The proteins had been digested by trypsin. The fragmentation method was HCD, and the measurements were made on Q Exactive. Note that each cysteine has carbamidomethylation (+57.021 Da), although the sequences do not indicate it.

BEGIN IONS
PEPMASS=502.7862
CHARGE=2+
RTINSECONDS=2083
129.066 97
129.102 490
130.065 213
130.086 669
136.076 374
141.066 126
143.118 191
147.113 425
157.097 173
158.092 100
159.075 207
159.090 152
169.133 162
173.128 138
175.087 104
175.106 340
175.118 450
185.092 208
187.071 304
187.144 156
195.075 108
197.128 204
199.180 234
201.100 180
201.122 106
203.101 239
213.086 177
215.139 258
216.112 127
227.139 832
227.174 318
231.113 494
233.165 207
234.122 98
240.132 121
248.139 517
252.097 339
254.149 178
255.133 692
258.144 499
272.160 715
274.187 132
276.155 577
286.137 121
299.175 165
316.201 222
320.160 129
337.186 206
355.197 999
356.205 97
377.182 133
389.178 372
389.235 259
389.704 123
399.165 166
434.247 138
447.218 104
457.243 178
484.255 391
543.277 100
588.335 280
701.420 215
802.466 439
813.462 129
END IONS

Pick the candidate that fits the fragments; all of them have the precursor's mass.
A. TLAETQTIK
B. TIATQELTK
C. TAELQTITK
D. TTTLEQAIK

D

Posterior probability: 99%
Peak annotations:
- 130.086: y1-NH3
- 276.155: a3
- 129.102: y1-H2O
- 802.466: y7
- 147.113: y1
- 175.106: a2
- 588.335: y5
- 203.101: b2
- 701.420: y6
- 185.092: b2-H2O
- 286.137: b3-H2O